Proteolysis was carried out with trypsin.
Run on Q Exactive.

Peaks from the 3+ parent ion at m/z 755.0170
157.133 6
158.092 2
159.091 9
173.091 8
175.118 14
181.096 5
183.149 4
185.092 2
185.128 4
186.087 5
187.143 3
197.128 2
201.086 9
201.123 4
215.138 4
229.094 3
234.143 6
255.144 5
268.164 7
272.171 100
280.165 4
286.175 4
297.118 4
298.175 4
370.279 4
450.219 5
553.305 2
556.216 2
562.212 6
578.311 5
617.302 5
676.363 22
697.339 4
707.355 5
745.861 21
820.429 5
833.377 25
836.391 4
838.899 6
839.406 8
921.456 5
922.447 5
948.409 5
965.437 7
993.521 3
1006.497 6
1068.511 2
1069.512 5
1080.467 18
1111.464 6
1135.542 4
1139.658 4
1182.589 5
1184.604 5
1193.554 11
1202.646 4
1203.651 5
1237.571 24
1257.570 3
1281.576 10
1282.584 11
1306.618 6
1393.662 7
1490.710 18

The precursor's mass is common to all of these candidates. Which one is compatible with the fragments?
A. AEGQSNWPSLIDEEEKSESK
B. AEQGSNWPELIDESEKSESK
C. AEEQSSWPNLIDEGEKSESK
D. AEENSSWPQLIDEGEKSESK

Answer: A, AEGQSNWPSLIDEEEKSESK.

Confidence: firm, 99%
Matched peaks: 159.091 -> W immonium; 173.091 -> a2; 201.086 -> b2; 234.143 -> y2; 280.165 -> internal-PSL-H2O; 298.175 -> internal-PSL; 450.219 -> y4; 578.311 -> y5; 697.339 -> y12++; 707.355 -> y6; 745.861 -> y13++; 836.391 -> y7; 838.899 -> y14++; 839.406 -> y14++ M+1; 948.409 -> y8-NH3; 965.437 -> y8; 1080.467 -> y9; 1193.554 -> y10; 1281.576 -> b12-NH3; 1282.584 -> b12-NH3 M+1; 1306.618 -> y11; 1393.662 -> y12; 1490.710 -> y13